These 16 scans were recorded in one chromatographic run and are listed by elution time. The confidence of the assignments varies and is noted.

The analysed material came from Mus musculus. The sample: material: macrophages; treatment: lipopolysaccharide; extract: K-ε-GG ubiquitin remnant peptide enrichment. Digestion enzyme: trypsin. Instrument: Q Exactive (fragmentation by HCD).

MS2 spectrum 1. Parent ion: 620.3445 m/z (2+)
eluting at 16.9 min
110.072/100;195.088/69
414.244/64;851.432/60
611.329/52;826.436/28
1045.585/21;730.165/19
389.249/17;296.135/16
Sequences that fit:
1. RSAVPPGADK(gg)K | 55%
2. RSAVPPGADKK(gg) | 5%
Too few site-determining ions to place the modification firmly.
Annotation, taking the likeliest candidate:
389.249 → y_2
414.244 → b_4
611.329 → precursor-H2O++
826.436 → y_7
851.432 → b_9

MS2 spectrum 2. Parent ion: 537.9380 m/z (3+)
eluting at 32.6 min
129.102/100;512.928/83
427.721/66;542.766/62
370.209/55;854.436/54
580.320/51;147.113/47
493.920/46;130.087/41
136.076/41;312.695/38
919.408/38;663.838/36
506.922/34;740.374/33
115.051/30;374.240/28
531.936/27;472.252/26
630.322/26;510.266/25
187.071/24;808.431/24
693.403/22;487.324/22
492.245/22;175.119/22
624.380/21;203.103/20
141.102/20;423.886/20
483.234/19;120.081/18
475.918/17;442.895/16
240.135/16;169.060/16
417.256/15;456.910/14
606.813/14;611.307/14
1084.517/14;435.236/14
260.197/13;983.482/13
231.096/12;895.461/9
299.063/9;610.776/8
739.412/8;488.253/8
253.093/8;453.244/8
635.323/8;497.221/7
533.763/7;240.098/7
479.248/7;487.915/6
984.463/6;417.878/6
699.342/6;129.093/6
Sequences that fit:
1. RDSLTGSSDLYK(gg)R | 90%
Modifications: a diglycine remnant of ubiquitin on K12
Organism: Mus musculus
Annotation:
136.076 → immonium Y
175.119 → y_1
417.256 → y_2
472.252 → b_4
483.234 → y_7-NH3++
531.936 → precursor-H2O+++
580.320 → y_3
630.322 → b_6
693.403 → y_4
699.342 → b_7-H2O
808.431 → y_5
895.461 → y_6
919.408 → b_9

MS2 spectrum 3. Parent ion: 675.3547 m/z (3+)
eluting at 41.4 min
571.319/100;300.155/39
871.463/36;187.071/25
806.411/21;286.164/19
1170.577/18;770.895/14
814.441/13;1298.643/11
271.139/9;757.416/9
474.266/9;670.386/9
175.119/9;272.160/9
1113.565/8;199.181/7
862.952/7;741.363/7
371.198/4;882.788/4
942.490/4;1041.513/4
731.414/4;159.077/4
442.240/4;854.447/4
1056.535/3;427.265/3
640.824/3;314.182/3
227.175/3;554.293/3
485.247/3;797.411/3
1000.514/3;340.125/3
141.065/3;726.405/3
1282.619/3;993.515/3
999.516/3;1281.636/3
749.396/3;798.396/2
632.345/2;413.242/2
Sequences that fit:
1. GEIIAK(gg)QGGGGAGGSVPGIER | 99%
Modifications: a diglycine remnant of ubiquitin on K6
Organism: Mus musculus
Annotation:
159.077 → a_2
175.119 → y_1
187.071 → b_2
199.181 → internal-II-CO
227.175 → internal-II
272.160 → a_3
286.164 → y_5++
300.155 → b_3
314.182 → internal-AK(gg)
413.242 → b_4
427.265 → internal-IAK(gg)
442.240 → internal-AK(gg)Q
474.266 → y_4
485.247 → internal-K(gg)QGG
554.293 → y_5-NH3
571.319 → y_5
640.824 → y_15-H2O++
670.386 → y_6
757.416 → y_7
770.895 → y_16++
797.411 → y_8-NH3
806.411 → y_17++
814.441 → y_8
862.952 → y_18++
871.463 → y_9
942.490 → y_10
999.516 → y_11
1000.514 → y_11 13C
1056.535 → y_12
1113.565 → y_13
1170.577 → y_14
1298.643 → y_15

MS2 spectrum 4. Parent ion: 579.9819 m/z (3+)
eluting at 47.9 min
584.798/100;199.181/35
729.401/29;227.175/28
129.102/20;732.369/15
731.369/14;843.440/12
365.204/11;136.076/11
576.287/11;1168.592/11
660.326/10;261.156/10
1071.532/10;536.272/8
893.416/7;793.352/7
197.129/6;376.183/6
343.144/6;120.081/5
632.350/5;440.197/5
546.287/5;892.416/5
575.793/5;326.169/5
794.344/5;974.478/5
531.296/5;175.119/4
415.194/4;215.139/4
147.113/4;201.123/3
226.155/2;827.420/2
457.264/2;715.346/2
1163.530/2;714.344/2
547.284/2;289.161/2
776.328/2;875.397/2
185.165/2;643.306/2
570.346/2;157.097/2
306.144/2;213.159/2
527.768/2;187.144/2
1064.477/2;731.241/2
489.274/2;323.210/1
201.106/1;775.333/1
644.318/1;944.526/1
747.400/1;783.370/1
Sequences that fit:
1. ILLTEPPMNPTK(gg)NR | 99%
Modifications: a diglycine remnant of ubiquitin on K12
Annotation:
175.119 → y_1
187.144 → internal-LT-CO
197.129 → internal-LT-H2O
199.181 → a_2
215.139 → internal-LT
227.175 → b_2
289.161 → y_2
343.144 → internal-PMN
365.204 → y_5++
440.197 → internal-PPMN
457.264 → internal-LLTE
531.296 → y_3
536.272 → y_8++
570.346 → b_5
575.793 → y_9-H2O++
576.287 → y_9-NH3++
584.798 → y_9++
632.350 → y_4
729.401 → y_5
843.440 → y_6
974.478 → y_7
1071.532 → y_8
1168.592 → y_9

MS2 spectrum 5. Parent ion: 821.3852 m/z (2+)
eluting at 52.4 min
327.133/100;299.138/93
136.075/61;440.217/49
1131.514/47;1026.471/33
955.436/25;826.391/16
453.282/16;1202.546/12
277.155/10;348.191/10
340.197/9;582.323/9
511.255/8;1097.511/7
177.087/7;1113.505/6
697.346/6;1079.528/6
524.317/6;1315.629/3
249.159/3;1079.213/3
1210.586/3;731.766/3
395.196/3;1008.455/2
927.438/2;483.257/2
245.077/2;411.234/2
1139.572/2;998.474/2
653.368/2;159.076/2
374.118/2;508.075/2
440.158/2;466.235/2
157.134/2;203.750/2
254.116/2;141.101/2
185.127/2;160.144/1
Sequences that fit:
1. YYLAPK(gg)IEDEEAS | 90%
Modifications: a diglycine remnant of ubiquitin on K6
Organism: Mus musculus
Annotation:
136.075 → immonium Y
157.134 → internal-LA-CO
159.076 → y_2-H2O
177.087 → y_2
185.127 → internal-LA
245.077 → internal-ED
249.159 → internal-YL-CO
277.155 → internal-YL
299.138 → a_2
327.133 → b_2
340.197 → internal-PK(gg)
348.191 → internal-YLA
374.118 → internal-EDE
411.234 → internal-APK(gg)
440.217 → b_3
453.282 → internal-PK(gg)I
483.257 → a_4
511.255 → b_4
524.317 → internal-LAPK(gg)
582.323 → internal-PK(gg)IE
697.346 → internal-PK(gg)IED
826.391 → internal-PK(gg)IEDE
1113.505 → y_9-H2O
1131.514 → y_9
1202.546 → y_10
1315.629 → y_11

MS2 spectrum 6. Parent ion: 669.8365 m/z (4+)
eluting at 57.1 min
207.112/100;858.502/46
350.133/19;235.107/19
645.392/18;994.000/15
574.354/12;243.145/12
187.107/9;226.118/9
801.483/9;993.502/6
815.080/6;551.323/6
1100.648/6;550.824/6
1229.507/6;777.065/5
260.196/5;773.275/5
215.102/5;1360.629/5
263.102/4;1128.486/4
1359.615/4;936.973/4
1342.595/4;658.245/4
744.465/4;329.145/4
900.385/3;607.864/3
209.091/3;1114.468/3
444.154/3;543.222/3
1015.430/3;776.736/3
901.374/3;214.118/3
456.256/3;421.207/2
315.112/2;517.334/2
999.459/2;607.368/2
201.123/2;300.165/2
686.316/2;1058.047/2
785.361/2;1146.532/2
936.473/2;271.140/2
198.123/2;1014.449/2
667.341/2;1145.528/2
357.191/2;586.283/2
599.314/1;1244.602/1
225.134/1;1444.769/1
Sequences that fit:
1. SFDVNKPGC(cam)EVDDLK(gg)GGVAGGSILK | 99%
Modifications: carbamidomethylation on C9 and a diglycine remnant of ubiquitin on K15
Annotation:
187.107 → internal-DV-CO
201.123 → internal-SI
207.112 → a_2
214.118 → internal-VN
215.102 → internal-DV
235.107 → b_2
243.145 → internal-NK
260.196 → y_2
263.102 → internal-FD
300.165 → internal-K(gg)G
315.112 → internal-PGC(cam)
329.145 → internal-DVN
350.133 → b_3
357.191 → internal-K(gg)GG
444.154 → internal-PGC(cam)E
456.256 → internal-K(gg)GGV
517.334 → y_5
543.222 → internal-PGC(cam)EV
550.824 → y_11++
551.323 → y_11++ 13C
574.354 → y_6
586.283 → internal-DDLK(gg)
607.368 → y_12++
645.392 → y_7
658.245 → internal-PGC(cam)EVD
744.465 → y_8
801.483 → y_9
858.502 → y_10
993.502 → y_19++
994.000 → y_19++ 13C
1100.648 → y_11

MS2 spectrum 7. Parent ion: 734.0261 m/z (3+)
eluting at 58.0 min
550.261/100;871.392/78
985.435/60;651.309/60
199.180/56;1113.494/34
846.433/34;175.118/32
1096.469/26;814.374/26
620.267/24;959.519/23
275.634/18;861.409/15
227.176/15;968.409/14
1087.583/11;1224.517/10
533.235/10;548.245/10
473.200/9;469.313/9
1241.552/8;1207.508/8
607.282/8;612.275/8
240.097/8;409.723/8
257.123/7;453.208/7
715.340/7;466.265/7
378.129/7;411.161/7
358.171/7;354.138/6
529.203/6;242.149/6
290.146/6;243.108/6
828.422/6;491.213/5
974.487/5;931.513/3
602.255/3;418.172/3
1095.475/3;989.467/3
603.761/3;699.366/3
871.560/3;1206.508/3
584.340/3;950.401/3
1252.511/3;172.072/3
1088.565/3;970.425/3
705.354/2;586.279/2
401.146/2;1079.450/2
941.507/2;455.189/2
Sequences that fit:
1. LIK(gg)DDFLQQNGYTPYDR | 99%
Modifications: a diglycine remnant of ubiquitin on K3
Organism: Mus musculus
Annotation:
172.072 → internal-NG
175.118 → y_1
199.180 → a_2
227.176 → b_2
242.149 → internal-LQ
243.108 → internal-QN
257.123 → internal-QQ
275.634 → y_4++
290.146 → y_2
358.171 → internal-K(gg)D
378.129 → internal-DDF
453.208 → y_3
469.313 → b_3
473.200 → internal-K(gg)DD
491.213 → internal-DDFL
533.235 → y_4-NH3
548.245 → y_9-H2O++
550.261 → y_4
584.340 → b_4
586.279 → internal-IK(gg)DD
612.275 → y_10-H2O++
620.267 → internal-K(gg)DDF
651.309 → y_5
699.366 → b_5
814.374 → y_6
828.422 → b_6-H2O
846.433 → b_6
871.392 → y_7
941.507 → b_7-H2O
959.519 → b_7
968.409 → y_8-NH3
985.435 → y_8
1087.583 → b_8
1095.475 → y_9-H2O
1096.469 → y_9-NH3
1113.494 → y_9
1224.517 → y_10-NH3
1241.552 → y_10

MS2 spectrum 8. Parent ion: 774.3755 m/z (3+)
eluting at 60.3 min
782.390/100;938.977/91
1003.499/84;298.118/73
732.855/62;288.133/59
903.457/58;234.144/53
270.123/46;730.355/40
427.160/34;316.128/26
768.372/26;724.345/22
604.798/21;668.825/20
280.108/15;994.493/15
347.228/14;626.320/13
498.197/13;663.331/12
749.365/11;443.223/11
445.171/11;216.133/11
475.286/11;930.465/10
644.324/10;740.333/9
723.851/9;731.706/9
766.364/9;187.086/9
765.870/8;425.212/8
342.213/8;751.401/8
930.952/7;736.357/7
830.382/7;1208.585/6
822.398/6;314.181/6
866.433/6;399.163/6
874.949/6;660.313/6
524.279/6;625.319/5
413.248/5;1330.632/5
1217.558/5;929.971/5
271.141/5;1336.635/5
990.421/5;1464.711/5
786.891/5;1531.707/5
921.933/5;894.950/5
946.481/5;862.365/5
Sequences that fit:
1. EWEAK(gg)VQQGERDFEQISK | 99%
Modifications: a diglycine remnant of ubiquitin on K5
Organism: Mus musculus
Annotation:
216.133 → y_2-H2O
234.144 → y_2
288.133 → a_2
298.118 → b_2-H2O
314.181 → internal-AK(gg)
316.128 → b_2
342.213 → internal-K(gg)V
347.228 → y_3
413.248 → internal-AK(gg)V
425.212 → internal-EAK(gg)-H2O
427.160 → b_3-H2O
443.223 → internal-EAK(gg)
445.171 → b_3
475.286 → y_4
498.197 → b_4-H2O
604.798 → y_10++
626.320 → y_15+++
660.313 → y_11-NH3++
668.825 → y_11++
723.851 → y_12-H2O++
724.345 → y_12-NH3++
732.855 → y_12++
740.333 → b_5-H2O
751.401 → y_6
768.372 → precursor-H2O+++
782.390 → y_13++
894.950 → y_14-NH3++
903.457 → y_14++
929.971 → y_15-H2O++
930.465 → y_15-NH3++
938.977 → y_15++
994.493 → y_16-H2O++
1003.499 → y_16++
1208.585 → y_10
1336.635 → y_11
1464.711 → y_12

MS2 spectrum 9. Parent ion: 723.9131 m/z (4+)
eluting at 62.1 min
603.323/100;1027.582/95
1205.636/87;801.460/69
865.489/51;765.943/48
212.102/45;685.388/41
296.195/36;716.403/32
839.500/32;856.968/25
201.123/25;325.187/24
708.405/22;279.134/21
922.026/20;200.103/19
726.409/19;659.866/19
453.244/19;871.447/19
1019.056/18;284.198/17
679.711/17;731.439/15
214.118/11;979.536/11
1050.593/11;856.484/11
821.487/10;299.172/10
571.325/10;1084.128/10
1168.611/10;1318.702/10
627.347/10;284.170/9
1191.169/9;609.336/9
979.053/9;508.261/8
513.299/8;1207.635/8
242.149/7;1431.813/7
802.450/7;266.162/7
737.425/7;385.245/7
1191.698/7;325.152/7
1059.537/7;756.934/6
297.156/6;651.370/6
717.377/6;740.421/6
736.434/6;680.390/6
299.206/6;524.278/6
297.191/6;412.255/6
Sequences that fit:
1. VTIAQGGVLPNIQAVLLPK(gg)KTESHHK | 50%
2. VTIAQGGVLPNIQAVLLPKK(gg)TESHHK | 45%
Too few site-determining ions to place the modification firmly.
Annotation, taking the likeliest candidate:
200.103 → internal-AQ
201.123 → b_2
212.102 → internal-PN
214.118 → internal-GGV
242.149 → internal-IQ
266.162 → y_2-H2O
284.170 → y_2
284.198 → internal-AVL
296.195 → b_3-H2O
299.172 → internal-QAV
325.187 → internal-LPN
385.245 → b_4
412.255 → internal-IQAV
453.244 → internal-PNIQ
508.261 → y_4
513.299 → b_5
603.323 → y_9++
609.336 → b_7-H2O
627.347 → b_7
659.866 → y_10++
685.388 → y_17+++
708.405 → b_8-H2O
716.403 → y_11++
726.409 → b_8
756.934 → y_12-H2O++
765.943 → y_12++
801.460 → y_13++
821.487 → b_9-H2O
839.500 → b_9
856.484 → y_14-H2O++
856.968 → y_14-NH3++
865.489 → y_14++
922.026 → y_15++
979.053 → y_16++
1019.056 → y_17-NH3++
1027.582 → y_17++
1050.593 → b_11
1084.128 → y_18++
1205.636 → y_9
1318.702 → y_10
1431.813 → y_11

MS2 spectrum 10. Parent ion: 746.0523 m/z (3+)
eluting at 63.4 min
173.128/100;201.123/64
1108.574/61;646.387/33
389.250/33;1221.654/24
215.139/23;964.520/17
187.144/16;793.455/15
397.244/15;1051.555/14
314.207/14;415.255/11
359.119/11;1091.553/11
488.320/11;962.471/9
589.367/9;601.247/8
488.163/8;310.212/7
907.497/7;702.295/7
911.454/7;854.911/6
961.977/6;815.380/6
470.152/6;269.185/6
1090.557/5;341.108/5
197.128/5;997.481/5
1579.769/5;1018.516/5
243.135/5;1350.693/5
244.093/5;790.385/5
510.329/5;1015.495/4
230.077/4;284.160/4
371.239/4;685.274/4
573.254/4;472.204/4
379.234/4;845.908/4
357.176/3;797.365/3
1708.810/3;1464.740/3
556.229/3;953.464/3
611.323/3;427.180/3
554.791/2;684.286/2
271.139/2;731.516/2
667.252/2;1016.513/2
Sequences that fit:
1. SLLTLEDNELGSGNFGTVK(gg)K | 99%
Modifications: a diglycine remnant of ubiquitin on K19
Organism: Mus musculus
Annotation:
173.128 → a_2
187.144 → internal-LT-CO
197.128 → internal-LT-H2O
201.123 → b_2
215.139 → internal-LT
230.077 → internal-DN
243.135 → internal-LE
244.093 → internal-NE
314.207 → b_3
341.108 → internal-EDN-H2O
357.176 → internal-NEL
359.119 → internal-EDN
371.239 → y_2-H2O
389.250 → y_2
397.244 → b_4-H2O
415.255 → b_4
472.204 → internal-LEDN
488.163 → internal-EDNE
488.320 → y_3
510.329 → b_5-H2O
554.791 → y_10++
589.367 → y_4
646.387 → y_5
790.385 → y_14++
793.455 → y_6
845.908 → y_15-H2O++
854.911 → y_15++
907.497 → y_7
911.454 → y_16++
953.464 → y_17-NH3++
961.977 → y_17++
962.471 → y_17++ 13C
964.520 → y_8
997.481 → b_9-H2O
1015.495 → b_9
1018.516 → y_18++
1051.555 → y_9
1090.557 → y_10-H2O
1091.553 → y_10-NH3
1108.574 → y_10
1221.654 → y_11
1350.693 → y_12
1464.740 → y_13
1579.769 → y_14
1708.810 → y_15

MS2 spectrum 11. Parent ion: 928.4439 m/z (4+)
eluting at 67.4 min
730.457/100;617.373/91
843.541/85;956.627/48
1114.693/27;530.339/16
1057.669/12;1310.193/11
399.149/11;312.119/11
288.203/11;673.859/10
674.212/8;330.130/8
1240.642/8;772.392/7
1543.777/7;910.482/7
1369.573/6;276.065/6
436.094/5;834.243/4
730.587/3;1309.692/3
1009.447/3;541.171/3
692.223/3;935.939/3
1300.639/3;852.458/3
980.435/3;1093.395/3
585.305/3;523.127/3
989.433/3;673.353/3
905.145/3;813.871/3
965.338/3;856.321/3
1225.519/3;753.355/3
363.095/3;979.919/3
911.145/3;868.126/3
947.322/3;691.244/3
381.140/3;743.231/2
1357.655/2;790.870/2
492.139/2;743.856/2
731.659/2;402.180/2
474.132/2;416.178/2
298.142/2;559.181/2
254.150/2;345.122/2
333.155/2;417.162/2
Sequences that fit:
1. EAESC(cam)DC(cam)LQGFQLTHSLGGGTGSGM(ox)GTLLISK(gg)IR | 90%
Modifications: carbamidomethylation on C5, carbamidomethylation on C7, oxidation on M25 and a diglycine remnant of ubiquitin on K32
Annotation:
276.065 → internal-C(cam)D
288.203 → y_2
312.119 → b_3-H2O
330.130 → b_3
333.155 → internal-QGF
363.095 → internal-SC(cam)D
399.149 → b_4-H2O
402.180 → internal-C(cam)LQ
417.162 → b_4
436.094 → internal-C(cam)DC(cam)
492.139 → internal-ESC(cam)D
523.127 → internal-SC(cam)DC(cam)
530.339 → y_3
559.181 → b_5-H2O
617.373 → y_4
674.212 → b_6-H2O
692.223 → b_6
730.457 → y_5
834.243 → b_7-H2O
843.541 → y_6
947.322 → b_8-H2O
956.627 → y_7
965.338 → b_8
979.919 → b_17-H2O++
1057.669 → y_8
1093.395 → b_9
1114.693 → y_9
1225.519 → b_24++
1309.692 → y_25++
1369.573 → b_27-NH3++

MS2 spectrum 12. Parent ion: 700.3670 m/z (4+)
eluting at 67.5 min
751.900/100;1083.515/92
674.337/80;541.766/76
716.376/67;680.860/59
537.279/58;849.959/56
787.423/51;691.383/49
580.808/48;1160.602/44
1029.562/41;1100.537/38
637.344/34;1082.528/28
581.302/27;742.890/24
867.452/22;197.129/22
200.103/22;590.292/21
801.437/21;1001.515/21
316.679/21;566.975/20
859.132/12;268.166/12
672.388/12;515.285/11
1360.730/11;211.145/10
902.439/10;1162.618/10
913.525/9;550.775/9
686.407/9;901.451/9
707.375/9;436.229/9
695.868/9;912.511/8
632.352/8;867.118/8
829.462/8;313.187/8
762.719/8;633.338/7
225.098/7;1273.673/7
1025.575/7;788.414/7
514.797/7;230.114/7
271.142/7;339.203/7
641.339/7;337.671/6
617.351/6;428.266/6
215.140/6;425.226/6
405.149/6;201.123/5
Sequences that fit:
1. QAILSHFSTDPVAASIMK(gg)IHTFNR | 99%
Modifications: a diglycine remnant of ubiquitin on K18
Organism: Mus musculus
Annotation:
197.129 → internal-PV
200.103 → b_2
201.123 → internal-LS
225.098 → internal-SH
230.114 → internal-AAS
268.166 → internal-PVA
313.187 → b_3
316.679 → b_6-H2O++
337.671 → y_5++
339.203 → internal-PVAA
425.226 → y_9+++
436.229 → y_3
515.285 → y_7++
537.279 → y_4
541.766 → b_10-H2O++
550.775 → b_10++
566.975 → y_14+++
580.808 → y_8++
590.292 → b_11-H2O++
632.352 → b_6-H2O
633.338 → b_6-NH3
637.344 → y_9++
674.337 → y_5
680.860 → y_10++
695.868 → precursor-H2O++++
707.375 → y_11-H2O++
716.376 → y_11++
742.890 → y_12-H2O++
751.900 → y_12++
762.719 → y_19+++
787.423 → y_6
788.414 → b_21+++
801.437 → y_13++
849.959 → y_14++
867.118 → y_22+++
867.452 → y_22+++ 13C
1001.515 → y_17++
1029.562 → y_7
1082.528 → b_10-H2O
1083.515 → b_10-NH3
1100.537 → b_10
1160.602 → y_8
1273.673 → y_9
1360.730 → y_10

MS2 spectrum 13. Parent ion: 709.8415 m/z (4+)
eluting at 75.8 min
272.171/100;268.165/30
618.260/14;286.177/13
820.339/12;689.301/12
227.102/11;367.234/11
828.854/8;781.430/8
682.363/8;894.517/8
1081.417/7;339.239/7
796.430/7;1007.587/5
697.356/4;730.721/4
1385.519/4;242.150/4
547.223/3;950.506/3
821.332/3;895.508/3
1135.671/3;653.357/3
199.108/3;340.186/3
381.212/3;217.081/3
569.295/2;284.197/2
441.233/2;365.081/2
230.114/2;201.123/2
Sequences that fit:
1. ALTVPELTQQVFDAK(gg)NM(ox)MAAC(cam)DPR | 90%
Modifications: a diglycine remnant of ubiquitin on K15, oxidation on M17 and carbamidomethylation on C21
Organism: Mus musculus
Annotation:
199.108 → internal-PE-CO
201.123 → internal-TV
227.102 → internal-PE
230.114 → internal-TQ
268.165 → b_3-H2O
272.171 → y_2
286.177 → b_3
340.186 → internal-PEL
367.234 → b_4-H2O
441.233 → internal-PELT
547.223 → y_4
569.295 → internal-PELTQ
618.260 → y_5
689.301 → y_6
820.339 → y_7
828.854 → y_13++
1081.417 → y_9

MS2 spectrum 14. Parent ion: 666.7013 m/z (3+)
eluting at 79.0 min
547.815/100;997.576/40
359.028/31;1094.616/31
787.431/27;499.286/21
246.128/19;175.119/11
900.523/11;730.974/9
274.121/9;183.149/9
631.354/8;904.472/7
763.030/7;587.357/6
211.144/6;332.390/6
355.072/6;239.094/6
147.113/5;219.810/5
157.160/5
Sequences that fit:
1. C(cam)IAK(gg)AFVPPLAEDLLAR | 90%
Modifications: carbamidomethylation on C1 and a diglycine remnant of ubiquitin on K4
Organism: Mus musculus
Annotation:
175.119 → y_1
183.149 → internal-PL-CO
211.144 → internal-PL
246.128 → a_2
274.121 → b_2
499.286 → y_9++
547.815 → y_10++
587.357 → y_5
787.431 → y_7
900.523 → y_8
904.472 → b_7
997.576 → y_9
1094.616 → y_10

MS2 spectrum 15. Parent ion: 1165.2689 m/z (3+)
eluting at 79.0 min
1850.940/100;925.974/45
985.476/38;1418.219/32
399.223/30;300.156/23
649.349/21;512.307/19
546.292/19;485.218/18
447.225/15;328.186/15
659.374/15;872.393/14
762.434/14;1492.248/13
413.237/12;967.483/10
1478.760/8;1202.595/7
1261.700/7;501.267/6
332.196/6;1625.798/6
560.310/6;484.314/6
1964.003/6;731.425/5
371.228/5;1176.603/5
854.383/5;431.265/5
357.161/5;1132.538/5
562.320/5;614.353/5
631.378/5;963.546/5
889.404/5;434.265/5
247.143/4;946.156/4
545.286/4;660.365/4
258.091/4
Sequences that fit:
1. VLDALFPC(cam)VQGGTTAIPGAFGC(cam)GK(gg)TVISQSLSK | 90%
Modifications: carbamidomethylation on C8, carbamidomethylation on C22 and a diglycine remnant of ubiquitin on K24
Organism: Mus musculus
Annotation:
258.091 → internal-PC(cam)
300.156 → internal-LDA
328.186 → b_3
332.196 → internal-ALF
357.161 → internal-PC(cam)V
371.228 → a_4
399.223 → b_4
413.237 → internal-LDAL
434.265 → y_4
447.225 → internal-DALF
484.314 → a_5
485.218 → internal-PC(cam)VQ
512.307 → b_5
562.320 → y_5
631.378 → a_6
649.349 → y_6
659.374 → b_6
762.434 → y_7
925.974 → y_17++
1261.700 → y_11
1418.219 → y_27++
1478.760 → y_13
1850.940 → y_17

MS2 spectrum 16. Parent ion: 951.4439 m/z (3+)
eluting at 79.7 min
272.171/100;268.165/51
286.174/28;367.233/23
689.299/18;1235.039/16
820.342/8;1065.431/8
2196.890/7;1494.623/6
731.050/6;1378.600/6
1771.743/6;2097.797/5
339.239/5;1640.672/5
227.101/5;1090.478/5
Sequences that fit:
1. ALTVPELTQQMFDAK(gg)NMMAAC(cam)DPR | 90%
Modifications: a diglycine remnant of ubiquitin on K15 and carbamidomethylation on C21
Annotation:
227.101 → internal-PE
268.165 → b_3-H2O
272.171 → y_2
286.174 → b_3
367.233 → b_4-H2O
689.299 → y_6
820.342 → y_7
1065.431 → y_9
1378.600 → y_11
1640.672 → y_13
1771.743 → y_14